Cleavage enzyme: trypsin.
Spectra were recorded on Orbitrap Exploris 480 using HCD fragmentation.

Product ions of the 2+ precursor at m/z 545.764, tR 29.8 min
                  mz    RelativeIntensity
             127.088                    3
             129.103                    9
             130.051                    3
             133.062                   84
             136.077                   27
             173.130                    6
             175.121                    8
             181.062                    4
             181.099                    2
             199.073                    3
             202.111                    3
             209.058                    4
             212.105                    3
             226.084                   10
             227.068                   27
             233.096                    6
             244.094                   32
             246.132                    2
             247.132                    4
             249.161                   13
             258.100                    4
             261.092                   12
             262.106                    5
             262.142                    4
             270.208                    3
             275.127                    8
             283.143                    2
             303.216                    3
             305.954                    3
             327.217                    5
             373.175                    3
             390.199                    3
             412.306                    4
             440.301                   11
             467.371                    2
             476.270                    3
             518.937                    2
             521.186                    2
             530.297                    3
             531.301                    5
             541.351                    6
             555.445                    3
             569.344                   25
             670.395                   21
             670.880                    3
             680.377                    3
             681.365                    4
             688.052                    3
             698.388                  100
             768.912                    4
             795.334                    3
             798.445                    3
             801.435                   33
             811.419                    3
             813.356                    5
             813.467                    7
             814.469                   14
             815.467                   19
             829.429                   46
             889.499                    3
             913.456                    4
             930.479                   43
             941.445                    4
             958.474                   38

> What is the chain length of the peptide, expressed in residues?
9 residues long.

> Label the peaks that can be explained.
y1 = 133.062, internal EM-CO = 233.096, y2-H2O = 244.094, internal EM = 261.092, y2 = 262.106, b3 = 327.217, a4 = 412.306, b4 = 440.301, a5 = 541.351, b5 = 569.344, a6 = 670.395, b6-H2O = 680.377, b6-NH3 = 681.365, b6 = 698.388, a7 = 801.435, b7-H2O = 811.419, b7 = 829.429, a8 = 930.479, b8-NH3 = 941.445, b8 = 958.474

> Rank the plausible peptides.
RVALEEMEN (prob. 99%)